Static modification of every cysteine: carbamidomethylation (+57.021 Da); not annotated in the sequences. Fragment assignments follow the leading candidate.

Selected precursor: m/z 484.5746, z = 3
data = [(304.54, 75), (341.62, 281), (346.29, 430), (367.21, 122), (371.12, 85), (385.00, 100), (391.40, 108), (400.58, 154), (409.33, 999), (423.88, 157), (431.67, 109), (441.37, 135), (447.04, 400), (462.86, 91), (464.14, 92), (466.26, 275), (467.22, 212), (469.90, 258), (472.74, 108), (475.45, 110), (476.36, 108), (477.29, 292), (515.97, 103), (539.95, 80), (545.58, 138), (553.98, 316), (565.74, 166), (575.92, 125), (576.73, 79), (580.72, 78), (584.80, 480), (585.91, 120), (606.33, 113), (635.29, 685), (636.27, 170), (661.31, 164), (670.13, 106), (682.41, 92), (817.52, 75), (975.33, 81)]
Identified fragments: {"y3+": 346.29, "b4+ or y7++": 409.33, "b8++": 423.88, "y4+": 477.29, "b10++": 553.98, "y5+": 606.33, "b6+": 635.29, "b6+ isotope": 636.27, "y7+": 817.52}
Plausible peptides:
- GDVHIIPNEMGNR (highly likely)
PTMs: none
Formula: C60H98N20O20S
Monoisotopic mass: 1450.6987 Da
Matched intensity: 41%
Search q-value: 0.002
Source protein: Glucose-regulated protein 78, putative (Tb11.02.5450, Q384Q5)
Protein positions: 52-64
Residues the ladder does not order: G1-I6, P7-N8, G11-R13

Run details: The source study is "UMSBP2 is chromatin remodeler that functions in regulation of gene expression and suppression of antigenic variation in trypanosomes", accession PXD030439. Organism: Trypanosoma brucei. The sample: material: cell lysate; treatment: affinity pull-down with TbUMSBP2 bait; extract: high-salt eluate, SDS-PAGE gel band, tryptic digest. Digestion was done with trypsin. These are CID spectra acquired on LTQ Orbitrap. Expect fragment mass errors of up to 0.5 m/z.